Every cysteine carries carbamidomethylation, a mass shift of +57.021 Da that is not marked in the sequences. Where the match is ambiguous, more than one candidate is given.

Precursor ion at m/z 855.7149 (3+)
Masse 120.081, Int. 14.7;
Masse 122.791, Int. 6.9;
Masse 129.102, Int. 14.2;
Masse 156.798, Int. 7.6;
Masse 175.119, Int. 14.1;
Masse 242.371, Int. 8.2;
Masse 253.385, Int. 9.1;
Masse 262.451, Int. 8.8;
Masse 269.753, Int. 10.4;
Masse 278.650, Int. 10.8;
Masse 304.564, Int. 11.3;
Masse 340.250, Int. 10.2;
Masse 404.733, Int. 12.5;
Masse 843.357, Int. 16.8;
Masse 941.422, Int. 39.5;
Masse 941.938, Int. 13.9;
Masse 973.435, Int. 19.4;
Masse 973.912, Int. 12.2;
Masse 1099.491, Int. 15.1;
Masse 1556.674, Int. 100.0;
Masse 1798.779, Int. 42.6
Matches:
* GVFSTQM(ox)IEPYQNNYDSERDR (confidence 0.90)
Theoretical neutral mass: 2564.1238 Da
Share of listed intensity explained: 66%
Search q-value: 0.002
Protein match: Caspase Dronc (LOC113504482, A0A2H4WW93)
Position in protein: 33-53
Organism: Trichoplusia ni
Observed mass: 2564.123 Da
Stretches of unproven order: G1-Q6, P10-D20
Peak assignments:
Masse 120.081, Int. 14.7 = F immonium;
Masse 122.791, Int. 6.9 = unassigned;
Masse 129.102, Int. 14.2 = a2;
Masse 156.798, Int. 7.6 = unassigned;
Masse 175.119, Int. 14.1 = y1;
Masse 242.371, Int. 8.2 = unassigned;
Masse 253.385, Int. 9.1 = unassigned;
Masse 262.451, Int. 8.8 = unassigned;
Masse 269.753, Int. 10.4 = unassigned;
Masse 278.650, Int. 10.8 = unassigned;
Masse 304.564, Int. 11.3 = unassigned;
Masse 340.250, Int. 10.2 = unassigned;
Masse 404.733, Int. 12.5 = unassigned;
Masse 843.357, Int. 16.8 = y13²⁺;
Masse 941.422, Int. 39.5 = y15-CH4SO²⁺;
Masse 941.938, Int. 13.9 = unassigned;
Masse 973.435, Int. 19.4 = y15²⁺;
Masse 973.912, Int. 12.2 = unassigned;
Masse 1099.491, Int. 15.1 = unassigned;
Masse 1556.674, Int. 100.0 = y12;
Masse 1798.779, Int. 42.6 = y14

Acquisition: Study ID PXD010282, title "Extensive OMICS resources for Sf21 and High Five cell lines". Species in the dataset: Spodoptera frugiperda and Trichoplusia ni. Cleaved with trypsin. Fragments with a clear isotope pattern were recalculated as singly charged ions.